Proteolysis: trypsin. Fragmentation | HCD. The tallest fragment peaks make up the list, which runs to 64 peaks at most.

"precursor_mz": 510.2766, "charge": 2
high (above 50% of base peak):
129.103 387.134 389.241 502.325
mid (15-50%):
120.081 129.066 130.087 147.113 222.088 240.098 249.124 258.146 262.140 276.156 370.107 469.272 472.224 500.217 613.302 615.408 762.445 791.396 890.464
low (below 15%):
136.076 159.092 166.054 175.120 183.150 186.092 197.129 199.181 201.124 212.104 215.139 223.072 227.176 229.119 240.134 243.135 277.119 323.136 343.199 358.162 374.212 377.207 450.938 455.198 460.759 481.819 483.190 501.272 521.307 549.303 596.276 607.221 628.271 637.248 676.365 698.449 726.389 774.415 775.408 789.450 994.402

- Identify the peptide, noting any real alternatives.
  EQM[Oxidation]LLLEK (confident)

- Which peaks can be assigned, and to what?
  147.11,y1
276.16,y2
389.24,y3
502.33,y4
615.41,y5
762.45,y6
129.10,y1-H2O
130.09,y1-NH3
258.15,y2-H2O
698.45,y6-CH4SO
240.10,b2-H2O
387.13,b3-H2O
500.22,b4-H2O
613.30,b5-H2O
726.39,b6-H2O
501.27,p-H2O++
199.18,internal LL-CO
215.14,internal LE-CO
227.18,internal LL
243.14,internal LE
374.21,internal M[Oxidation]LL

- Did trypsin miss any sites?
  The peptide contains none.